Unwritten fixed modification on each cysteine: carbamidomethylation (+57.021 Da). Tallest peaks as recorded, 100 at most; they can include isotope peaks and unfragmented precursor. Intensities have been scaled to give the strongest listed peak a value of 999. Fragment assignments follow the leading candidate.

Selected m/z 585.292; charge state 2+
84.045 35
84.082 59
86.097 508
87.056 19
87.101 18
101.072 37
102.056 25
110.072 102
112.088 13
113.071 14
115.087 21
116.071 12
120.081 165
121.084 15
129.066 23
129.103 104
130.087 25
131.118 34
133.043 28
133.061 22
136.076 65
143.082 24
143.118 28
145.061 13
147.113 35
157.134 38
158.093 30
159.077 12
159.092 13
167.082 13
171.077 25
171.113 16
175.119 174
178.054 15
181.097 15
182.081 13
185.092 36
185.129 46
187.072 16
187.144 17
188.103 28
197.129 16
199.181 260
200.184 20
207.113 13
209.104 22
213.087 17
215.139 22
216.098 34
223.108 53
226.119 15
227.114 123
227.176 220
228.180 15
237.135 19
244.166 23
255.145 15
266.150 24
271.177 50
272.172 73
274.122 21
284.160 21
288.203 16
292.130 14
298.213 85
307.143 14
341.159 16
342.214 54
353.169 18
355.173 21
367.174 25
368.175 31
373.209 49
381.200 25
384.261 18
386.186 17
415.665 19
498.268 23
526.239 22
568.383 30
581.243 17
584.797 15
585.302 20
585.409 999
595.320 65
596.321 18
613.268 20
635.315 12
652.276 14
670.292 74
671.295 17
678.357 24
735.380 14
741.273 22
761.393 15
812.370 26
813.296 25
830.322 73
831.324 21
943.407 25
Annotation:
y2	227.114
y4	355.173
y6	526.239
y7	613.268
y8	670.292
y9	830.322
y9++	415.665
y10	943.407
b2	227.176
y2-H2O	209.104
y8-H2O	652.276
y9-NH3	813.296
a2	199.181
immonium L/I	86.097
immonium N	87.056
immonium H	110.072
immonium C(cam)	133.043
immonium L/I iso1	87.101
a2 iso1	200.184
b2 iso1	228.180
y8 iso1	671.295
y9 iso1	831.324
Candidate sequences:
1. LLICGSGNGAHA (confident)
Mods: only the fixed ones | Molecular formula: C48H80N16O16S | Intensity explained: 33% | Backbone bonds with an ion: 7 of 11 | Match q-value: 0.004

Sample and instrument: The enzyme used for digestion was trypsin. Spectra were recorded on Q Exactive using HCD fragmentation.